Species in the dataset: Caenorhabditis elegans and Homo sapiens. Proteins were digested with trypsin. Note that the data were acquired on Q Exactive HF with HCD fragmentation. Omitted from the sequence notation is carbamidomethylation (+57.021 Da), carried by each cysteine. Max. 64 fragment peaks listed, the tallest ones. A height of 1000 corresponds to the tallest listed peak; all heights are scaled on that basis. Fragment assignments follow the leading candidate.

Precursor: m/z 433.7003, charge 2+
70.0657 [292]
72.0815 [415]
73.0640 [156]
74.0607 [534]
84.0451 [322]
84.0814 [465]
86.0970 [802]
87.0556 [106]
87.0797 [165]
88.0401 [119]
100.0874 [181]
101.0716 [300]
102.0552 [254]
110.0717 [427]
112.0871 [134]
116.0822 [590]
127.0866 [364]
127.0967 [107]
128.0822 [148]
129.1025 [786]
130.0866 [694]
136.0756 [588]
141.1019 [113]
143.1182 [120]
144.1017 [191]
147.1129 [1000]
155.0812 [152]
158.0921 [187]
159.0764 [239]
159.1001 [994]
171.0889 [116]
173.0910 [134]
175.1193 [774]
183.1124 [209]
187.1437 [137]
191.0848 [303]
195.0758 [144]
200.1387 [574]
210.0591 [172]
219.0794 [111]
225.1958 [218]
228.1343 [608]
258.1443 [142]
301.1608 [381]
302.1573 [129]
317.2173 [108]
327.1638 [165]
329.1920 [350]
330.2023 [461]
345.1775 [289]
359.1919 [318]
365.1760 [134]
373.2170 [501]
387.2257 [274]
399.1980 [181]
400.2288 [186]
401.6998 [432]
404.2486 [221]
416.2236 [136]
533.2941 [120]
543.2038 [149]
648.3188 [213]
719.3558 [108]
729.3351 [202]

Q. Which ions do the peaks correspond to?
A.
y1 147.11
y3 317.22
y4 404.25
y5 533.29
y6 648.32
y7 719.36
b2 219.08
y1-H2O 129.10
y1-NH3 130.09
y4-NH3 387.23
y5-H2O++ 258.14
b2-CH4SO 155.08
b6-CH4SO 543.20
a2 191.08
prec-CH4SO++ 401.70
imm E-H2O 84.05
imm K-NH3 84.08
imm L/I 86.10
imm D 88.04
imm E 102.06

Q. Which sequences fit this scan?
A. M(+15.99)ADESGIK, probability 99%

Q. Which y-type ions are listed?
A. y1, y3, y4, y5, y6 and y7.

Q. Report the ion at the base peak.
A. The ion y1 accounts for m/z 147.1129: the last residue (K), charge 1+.

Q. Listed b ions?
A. b2.

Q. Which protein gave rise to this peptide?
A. Kynureninase (kynu-1, Q18026, Caenorhabditis elegans), residues 28 to 35.